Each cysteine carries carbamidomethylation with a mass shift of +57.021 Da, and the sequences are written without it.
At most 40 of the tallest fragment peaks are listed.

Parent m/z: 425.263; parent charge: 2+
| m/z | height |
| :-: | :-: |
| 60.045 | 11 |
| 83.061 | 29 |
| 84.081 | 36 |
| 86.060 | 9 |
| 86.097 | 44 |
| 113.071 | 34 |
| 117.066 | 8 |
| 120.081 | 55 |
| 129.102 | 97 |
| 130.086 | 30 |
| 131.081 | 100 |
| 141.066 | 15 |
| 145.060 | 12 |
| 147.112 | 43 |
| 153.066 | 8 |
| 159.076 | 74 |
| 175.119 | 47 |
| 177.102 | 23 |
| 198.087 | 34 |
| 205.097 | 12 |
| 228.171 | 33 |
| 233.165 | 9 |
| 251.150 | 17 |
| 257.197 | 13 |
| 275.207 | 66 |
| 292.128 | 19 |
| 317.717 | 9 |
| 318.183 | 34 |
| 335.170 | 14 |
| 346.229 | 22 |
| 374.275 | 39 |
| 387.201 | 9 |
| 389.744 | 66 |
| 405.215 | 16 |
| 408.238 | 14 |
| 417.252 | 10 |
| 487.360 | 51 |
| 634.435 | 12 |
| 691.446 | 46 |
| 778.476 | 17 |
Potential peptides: {"ASGFLVKK": "99%"}
Modified residues: none | Chemical formula: C40H68N10O10 | Calculated mass: 848.5120 Da | Intensity explained: 84% | Bonds covered: 7 of 7 | Observed mass: 848.511 Da
Fragment assignments:
| m/z | ion |
|---|---|
| 60.045 | imm S |
| 84.081 | imm K-NH3 |
| 86.097 | imm L/I |
| 117.066 | internal SG-CO |
| 120.081 | imm F |
| 129.102 | y1-H2O |
| 130.086 | y1-NH3 |
| 131.081 | a2 |
| 141.066 | b2-H2O |
| 145.060 | internal SG |
| 147.112 | y1 |
| 159.076 | b2 |
| 177.102 | internal GF-CO |
| 198.087 | b3-H2O |
| 205.097 | internal GF |
| 228.171 | internal VK |
| 257.197 | y2-H2O |
| 275.207 | y2 |
| 292.128 | internal SGF |
| 317.717 | y5^2 |
| 318.183 | internal GFL |
| 346.229 | y6^2 |
| 374.275 | y3 |
| 389.744 | y7^2 |
| 405.215 | internal SGFL |
| 417.252 | internal GFLV |
| 487.360 | y4 |
| 691.446 | y6 |
| 778.476 | y7 |

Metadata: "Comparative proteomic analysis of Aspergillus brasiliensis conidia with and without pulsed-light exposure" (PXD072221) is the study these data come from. Species: Aspergillus brasiliensis CBS 101740. Conditions of this sample: strain: CBS 101740; material: conidia; treatment: pulsed light; dose: 1.24 J/cm2. Proteins were proteolysed with trypsin. Acquisition was done on Q Exactive HF.